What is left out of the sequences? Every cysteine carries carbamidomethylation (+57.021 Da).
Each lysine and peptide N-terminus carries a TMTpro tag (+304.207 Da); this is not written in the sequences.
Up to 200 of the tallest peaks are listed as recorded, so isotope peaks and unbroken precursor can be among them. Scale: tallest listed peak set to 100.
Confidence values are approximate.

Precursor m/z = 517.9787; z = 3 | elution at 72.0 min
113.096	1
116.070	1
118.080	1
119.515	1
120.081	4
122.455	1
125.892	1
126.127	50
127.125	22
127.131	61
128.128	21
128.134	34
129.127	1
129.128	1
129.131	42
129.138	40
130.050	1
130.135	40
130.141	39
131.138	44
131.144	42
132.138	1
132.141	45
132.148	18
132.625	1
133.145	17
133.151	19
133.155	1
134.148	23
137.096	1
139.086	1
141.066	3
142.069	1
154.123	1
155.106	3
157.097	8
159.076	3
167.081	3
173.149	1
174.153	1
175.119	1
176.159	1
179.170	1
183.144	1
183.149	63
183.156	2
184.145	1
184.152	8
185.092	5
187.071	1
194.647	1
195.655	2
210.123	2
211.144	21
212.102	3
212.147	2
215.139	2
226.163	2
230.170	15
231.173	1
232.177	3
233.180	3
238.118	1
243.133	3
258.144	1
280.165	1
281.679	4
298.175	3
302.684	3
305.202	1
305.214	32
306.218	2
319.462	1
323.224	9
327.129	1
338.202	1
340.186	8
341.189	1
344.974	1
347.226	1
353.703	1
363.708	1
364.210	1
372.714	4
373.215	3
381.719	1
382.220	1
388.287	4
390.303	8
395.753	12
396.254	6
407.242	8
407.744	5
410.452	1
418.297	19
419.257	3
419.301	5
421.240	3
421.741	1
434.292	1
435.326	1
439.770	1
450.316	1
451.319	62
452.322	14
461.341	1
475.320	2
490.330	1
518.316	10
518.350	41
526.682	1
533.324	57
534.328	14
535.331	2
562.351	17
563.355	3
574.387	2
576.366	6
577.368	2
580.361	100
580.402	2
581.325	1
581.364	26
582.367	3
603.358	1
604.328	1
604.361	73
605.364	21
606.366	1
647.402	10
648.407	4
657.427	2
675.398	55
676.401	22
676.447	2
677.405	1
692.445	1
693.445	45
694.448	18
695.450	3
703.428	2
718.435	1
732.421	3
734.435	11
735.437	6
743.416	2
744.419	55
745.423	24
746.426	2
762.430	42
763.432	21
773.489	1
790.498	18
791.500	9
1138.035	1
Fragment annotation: reporter ion = 126.127 | reporter ion = 127.125 | reporter ion = 127.131 | reporter ion = 128.128 | reporter ion = 128.134 | reporter ion = 129.127 | reporter ion = 129.128 | reporter ion = 129.131 | reporter ion = 129.138 | reporter ion = 130.135 | reporter ion = 130.141 | reporter ion = 131.138 | reporter ion = 131.144 | reporter ion = 132.138 | reporter ion = 132.141 | reporter ion = 132.148 | reporter ion = 133.145 | reporter ion = 133.151 | reporter ion = 133.155 | reporter ion = 134.148 | int. AS-H2O = 141.066 | int. SP-CO = 157.097 | int. AS = 159.076 | int. SP-H2O = 167.081 | int. PL-CO = 183.149 | int. PL-CO 13C = 184.152 | int. SP = 185.092 | int. DA = 187.071 | int. PL = 211.144 | int. PL 13C = 212.147 | int. LE-CO = 215.139 | y1^2 = 226.163 | int. LE = 243.133 | int. SPL-H2O = 280.165 | y2-H2O^2 = 281.679 | int. SPL = 298.175 | tag ion = 305.214 | tag ion 13C = 306.218 | int. PLE = 340.186 | int. PLE 13C = 341.189 | y3^2 = 347.226 | a1 = 390.303 | y4^2 = 395.753 | y4^2 13C = 396.254 | b1 = 418.297 | b1 13C = 419.301 | y1-NH3 = 434.292 | y1 = 451.319 | y1 13C = 452.322 | b2 = 533.324 | b2 13C = 534.328 | b2 13C2 = 535.331 | y2-H2O = 562.351 | y2-H2O 13C = 563.355 | a3 = 576.366 | a3 13C = 577.368 | y2 = 580.361 | y2 13C = 581.364 | y2 13C2 = 582.367 | b3 = 604.361 | b3 13C = 605.364 | b3 13C2 = 606.366 | a4 = 647.402 | a4 13C = 648.407 | b4 = 675.398 | b4 13C = 676.401 | b4 13C2 = 677.405 | y3 = 693.445 | y3 13C = 694.448 | y3 13C2 = 695.450 | a5 = 734.435 | a5 13C = 735.437 | b5-H2O = 744.419 | b5-H2O 13C = 745.423 | b5-H2O 13C2 = 746.426 | b5 = 762.430 | b5 13C = 763.432 | y4 = 790.498 | y4 13C = 791.500
Top candidate: IDAASPLEK
How sure: firm
Other candidates: -
Modifications: only the fixed ones
Chemical formula: C57[13C]14H120N12[15N]4O21
Precursor error: -1.4 ppm
Matched intensity: 89%
Backbone bonds with an ion: 8 of 8
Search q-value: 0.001

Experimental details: The material is from Homo sapiens. Protease: trypsin. Fragmentation: HCD; instrument: Orbitrap Exploris 480.